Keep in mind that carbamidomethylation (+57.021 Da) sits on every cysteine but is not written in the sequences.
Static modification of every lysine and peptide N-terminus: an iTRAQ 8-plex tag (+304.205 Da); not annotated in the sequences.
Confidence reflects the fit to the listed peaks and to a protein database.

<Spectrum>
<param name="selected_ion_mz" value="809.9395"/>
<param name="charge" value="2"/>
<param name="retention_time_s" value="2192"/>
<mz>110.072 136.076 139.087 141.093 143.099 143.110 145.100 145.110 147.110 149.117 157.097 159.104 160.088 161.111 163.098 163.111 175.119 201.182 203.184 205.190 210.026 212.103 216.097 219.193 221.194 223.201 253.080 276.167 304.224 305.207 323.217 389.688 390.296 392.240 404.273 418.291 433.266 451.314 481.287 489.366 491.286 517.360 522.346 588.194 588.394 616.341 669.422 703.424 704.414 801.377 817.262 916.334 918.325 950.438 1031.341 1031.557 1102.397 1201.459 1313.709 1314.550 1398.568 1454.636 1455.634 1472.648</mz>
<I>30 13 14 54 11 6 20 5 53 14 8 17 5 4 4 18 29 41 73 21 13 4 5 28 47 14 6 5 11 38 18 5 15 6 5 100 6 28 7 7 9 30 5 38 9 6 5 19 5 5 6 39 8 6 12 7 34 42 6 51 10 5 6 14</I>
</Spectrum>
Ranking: {"WSEQDFAK": "45%", "something unlisted": "55%"}
Neutral mass: 1617.864 Da
Peak annotations:
| m/z | ion |
|---|---|
| 305.21 | intact tag |
| 451.31 | y1 |
| 491.29 | b1 |
| 522.35 | y2 |
| 669.42 | y3 |
| 950.44 | b5 |

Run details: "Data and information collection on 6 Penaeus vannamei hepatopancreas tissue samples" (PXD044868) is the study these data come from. This one is from Penaeus vannamei. Sample conditions: material: hepatopancreas; treatment: white spot syndrome virus infection; time: 12 h post infection. Digestion enzyme: trypsin. Instrument: Q Exactive HF.